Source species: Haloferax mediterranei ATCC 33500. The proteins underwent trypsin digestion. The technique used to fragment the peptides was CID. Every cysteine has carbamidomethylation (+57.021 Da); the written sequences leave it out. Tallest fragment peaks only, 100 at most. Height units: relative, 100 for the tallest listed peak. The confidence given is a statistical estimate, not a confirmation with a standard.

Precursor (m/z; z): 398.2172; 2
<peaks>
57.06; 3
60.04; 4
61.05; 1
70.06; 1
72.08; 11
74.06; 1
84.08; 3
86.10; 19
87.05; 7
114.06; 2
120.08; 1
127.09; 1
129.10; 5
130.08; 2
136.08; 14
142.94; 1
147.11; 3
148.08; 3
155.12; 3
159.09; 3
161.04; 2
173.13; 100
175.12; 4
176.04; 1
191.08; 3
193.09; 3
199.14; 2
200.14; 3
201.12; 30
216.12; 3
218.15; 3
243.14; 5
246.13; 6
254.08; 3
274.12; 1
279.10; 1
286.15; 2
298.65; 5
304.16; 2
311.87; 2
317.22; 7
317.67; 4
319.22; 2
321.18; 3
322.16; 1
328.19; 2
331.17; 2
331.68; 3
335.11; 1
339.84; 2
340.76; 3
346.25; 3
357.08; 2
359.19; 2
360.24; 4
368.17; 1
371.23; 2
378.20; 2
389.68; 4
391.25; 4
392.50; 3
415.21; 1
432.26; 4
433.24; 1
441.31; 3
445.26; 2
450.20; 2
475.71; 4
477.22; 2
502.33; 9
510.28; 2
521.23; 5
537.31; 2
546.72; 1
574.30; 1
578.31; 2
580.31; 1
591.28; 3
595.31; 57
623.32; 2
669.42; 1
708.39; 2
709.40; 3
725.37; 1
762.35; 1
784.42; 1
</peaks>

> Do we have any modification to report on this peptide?
Nope.

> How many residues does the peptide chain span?
Peptide length = 7 residues.

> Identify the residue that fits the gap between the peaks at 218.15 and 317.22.
The residue mass of valine (V) is 99.07, which matches the gap of 99.07.

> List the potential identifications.
SLYDVAK - high

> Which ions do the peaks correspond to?
- a2, 173.13
- y5, 595.31
- b2, 201.12
- immonium L/I, 86.10
- immonium Y, 136.08
- immonium V, 72.08
- y3, 317.22
- y2, 218.15
- y1, 147.11
- y2-H2O, 200.14
- y6, 708.39
- int(YD), 279.10

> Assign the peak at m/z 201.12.
m/z 201.12 is labelled b2, which refers to the first 2 residues (SL), charge 1+.

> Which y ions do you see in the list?
y1, y2, y3, y5 and y6.

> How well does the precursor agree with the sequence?
The theoretical m/z is 398.2160, which gives an error of +3.0 ppm.